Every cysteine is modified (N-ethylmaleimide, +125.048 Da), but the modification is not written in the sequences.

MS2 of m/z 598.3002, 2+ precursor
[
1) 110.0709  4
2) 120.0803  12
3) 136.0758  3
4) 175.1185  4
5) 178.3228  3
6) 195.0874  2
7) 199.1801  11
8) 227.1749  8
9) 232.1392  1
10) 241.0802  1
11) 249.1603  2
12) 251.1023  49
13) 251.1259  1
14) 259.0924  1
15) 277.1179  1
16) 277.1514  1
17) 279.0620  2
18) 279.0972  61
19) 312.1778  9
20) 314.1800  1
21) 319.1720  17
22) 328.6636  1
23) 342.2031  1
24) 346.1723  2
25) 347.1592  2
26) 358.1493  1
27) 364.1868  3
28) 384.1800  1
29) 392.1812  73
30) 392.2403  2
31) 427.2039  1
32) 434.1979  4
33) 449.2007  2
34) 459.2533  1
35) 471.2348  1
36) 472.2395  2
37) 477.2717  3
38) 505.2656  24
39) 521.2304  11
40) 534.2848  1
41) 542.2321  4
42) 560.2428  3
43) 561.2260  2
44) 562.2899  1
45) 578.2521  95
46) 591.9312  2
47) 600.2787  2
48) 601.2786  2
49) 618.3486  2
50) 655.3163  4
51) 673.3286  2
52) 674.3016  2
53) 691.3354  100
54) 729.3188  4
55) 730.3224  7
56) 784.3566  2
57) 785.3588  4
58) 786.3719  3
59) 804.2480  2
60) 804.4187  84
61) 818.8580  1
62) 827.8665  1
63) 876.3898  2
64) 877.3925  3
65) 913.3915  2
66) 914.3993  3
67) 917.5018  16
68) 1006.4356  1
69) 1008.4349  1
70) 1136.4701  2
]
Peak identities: 175.1185 y1, 232.1392 y2, 319.1720 y3, 434.1979 y4, 521.2304 y5, 578.2521 y6, 691.3354 y7, 346.1723 y7(2+), 804.4187 y8, 917.5018 y9, 459.2533 y9(2+), 279.0972 b2, 392.1812 b3, 505.2656 b4, 618.3486 b5, 560.2428 y6-18, 561.2260 y6-17, 673.3286 y7-18, 251.1023 a2, 364.1868 a3, 477.2717 a4, 199.1801 internal-II-28, 227.1749 internal-II, 136.0758 Y immonium
ID: DYIIIGSDSGR (confidence 99%)
Mods: none
Elemental formula: C51H82N14O19
Precursor mass error: -1.9 ppm
Explained intensity: 83%
Cleavages seen: 9 of 10
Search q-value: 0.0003
Measured neutral mass: 1194.586 Da
Order taken from the database: D1-Y2
Probable co-eluting peptide: HGYIEEFEEIDDHR [z=3] - 195.0874 b2, 312.1778 y2, 358.1493 b3, 427.2039 y3, 471.2348 b4, 542.2321 y4, 600.2787 b5, 655.3163 y5, 729.3188 b6, 784.3566 y6, 876.3898 b7

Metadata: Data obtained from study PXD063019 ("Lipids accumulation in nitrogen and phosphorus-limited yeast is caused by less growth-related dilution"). The study's record names Yarrowia lipolytica and Rhodotorula toruloides. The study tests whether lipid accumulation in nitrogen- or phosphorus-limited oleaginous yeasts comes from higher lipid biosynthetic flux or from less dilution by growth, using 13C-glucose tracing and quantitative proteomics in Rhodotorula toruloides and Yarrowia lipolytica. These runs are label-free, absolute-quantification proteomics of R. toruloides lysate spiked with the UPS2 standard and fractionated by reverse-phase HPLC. Sample details: strain: IFO0880; material: cells; method: label-free data-dependent acquisition, Orbitrap Fusion Lumos. Enzyme used for proteolysis: trypsin. The fragmentation method was HCD.